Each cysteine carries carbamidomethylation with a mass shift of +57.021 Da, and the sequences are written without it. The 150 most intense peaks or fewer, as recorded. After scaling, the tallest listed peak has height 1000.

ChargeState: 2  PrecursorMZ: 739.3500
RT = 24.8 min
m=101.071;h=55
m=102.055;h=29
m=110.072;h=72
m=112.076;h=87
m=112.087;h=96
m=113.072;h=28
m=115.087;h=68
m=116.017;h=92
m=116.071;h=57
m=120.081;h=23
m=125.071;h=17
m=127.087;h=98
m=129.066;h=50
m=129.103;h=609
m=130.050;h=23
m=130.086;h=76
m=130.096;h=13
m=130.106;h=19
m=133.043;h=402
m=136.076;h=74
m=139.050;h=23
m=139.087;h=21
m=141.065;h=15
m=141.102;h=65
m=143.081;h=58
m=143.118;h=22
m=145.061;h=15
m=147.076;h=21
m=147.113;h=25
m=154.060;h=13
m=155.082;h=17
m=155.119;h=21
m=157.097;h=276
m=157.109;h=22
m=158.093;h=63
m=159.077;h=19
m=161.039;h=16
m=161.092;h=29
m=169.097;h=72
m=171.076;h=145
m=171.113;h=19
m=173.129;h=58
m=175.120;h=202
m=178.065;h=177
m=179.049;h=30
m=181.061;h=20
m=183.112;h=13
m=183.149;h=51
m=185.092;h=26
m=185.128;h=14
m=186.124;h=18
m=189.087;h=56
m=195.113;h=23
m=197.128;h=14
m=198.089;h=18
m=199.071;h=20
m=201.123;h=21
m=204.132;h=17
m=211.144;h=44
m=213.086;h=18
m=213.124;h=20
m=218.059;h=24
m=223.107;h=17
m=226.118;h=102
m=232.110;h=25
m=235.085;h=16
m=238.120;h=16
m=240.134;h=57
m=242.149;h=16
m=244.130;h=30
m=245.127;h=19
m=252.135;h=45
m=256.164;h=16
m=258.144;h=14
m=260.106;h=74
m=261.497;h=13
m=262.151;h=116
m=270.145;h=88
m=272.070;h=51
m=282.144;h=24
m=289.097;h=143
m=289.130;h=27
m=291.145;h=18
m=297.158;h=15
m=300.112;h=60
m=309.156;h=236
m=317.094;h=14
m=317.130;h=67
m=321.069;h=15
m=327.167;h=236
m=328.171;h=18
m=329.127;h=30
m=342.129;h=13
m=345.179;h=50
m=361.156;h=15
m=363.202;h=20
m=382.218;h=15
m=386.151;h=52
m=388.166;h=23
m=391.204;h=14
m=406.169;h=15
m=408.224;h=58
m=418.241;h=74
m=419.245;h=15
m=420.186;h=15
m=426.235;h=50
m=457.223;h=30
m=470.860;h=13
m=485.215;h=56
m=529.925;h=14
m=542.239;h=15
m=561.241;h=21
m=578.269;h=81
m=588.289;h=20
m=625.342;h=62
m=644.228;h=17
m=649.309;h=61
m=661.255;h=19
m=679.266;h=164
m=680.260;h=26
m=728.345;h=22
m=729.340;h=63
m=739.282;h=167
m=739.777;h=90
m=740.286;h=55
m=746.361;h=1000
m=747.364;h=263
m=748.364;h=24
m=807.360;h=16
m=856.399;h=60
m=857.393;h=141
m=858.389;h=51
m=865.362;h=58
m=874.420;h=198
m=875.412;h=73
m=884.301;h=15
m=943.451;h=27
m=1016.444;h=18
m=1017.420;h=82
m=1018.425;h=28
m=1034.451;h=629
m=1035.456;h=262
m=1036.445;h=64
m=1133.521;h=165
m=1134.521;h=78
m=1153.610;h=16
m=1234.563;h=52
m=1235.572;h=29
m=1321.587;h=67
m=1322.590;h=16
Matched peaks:
y1 175.12
y2 262.15
y4 418.24
y5 578.27
y6 649.31
y7 746.36
y8 874.42
y9 1034.45
y10 1133.52
y11 1234.56
b2 157.10
b3 244.13
b4 345.18
y1-18 157.11
y1-17 158.09
y2-17 245.13
y5-17 561.24
y7-18 728.35
y7-17 729.34
y8-17 857.39
y9-18 1016.44
y9-17 1017.42
b2-18 139.09
b3-18 226.12
b4-18 327.17
b5-18 426.24
a2 129.10
internal PA-28 141.10
internal ST-28 161.09
internal PA 169.10
internal ST-18 171.08
internal TV-28 173.13
internal TV-18 183.11
internal ST 189.09
internal TV 201.12
internal CG 218.06
internal VC-28 232.11
internal VC 260.11
internal CQ 289.10
internal QPA 297.16
internal CGV 317.13
internal PAC 329.13
internal TVC 361.16
internal CQP 386.15
internal VCQ 388.17
internal VCQP 485.22
imm. Q 101.07
imm. R-17 112.09
imm. C(cam) 133.04
b4-18 13C 328.17
y4 13C 419.25
y7 13C 747.36
y7 13C2 748.36
y8-17 13C 858.39
y9-17 13C 1018.43
y9 13C 1035.46
y10 13C 1134.52
y11 13C 1235.57
Candidates:
#1 GVSTVCQPACGVSR (near certain, 99%)
Theoretical neutral mass: 1476.6813 Da | Intensity explained: 65% | Protein match: Keratin-associated protein 11-1 (KRTAP11-1, Q8IUC1) | Residues: 136-149 | Species: Homo sapiens

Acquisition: Species of origin: Homo sapiens. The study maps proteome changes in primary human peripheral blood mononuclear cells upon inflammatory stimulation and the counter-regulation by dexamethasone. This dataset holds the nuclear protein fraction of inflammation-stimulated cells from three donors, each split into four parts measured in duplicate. Sample details: material: peripheral blood mononuclear cells; treatment: inflammatory stimulation; extract: nuclear proteins; method: Q Exactive LC-MS/MS. Fragmentation method: HCD.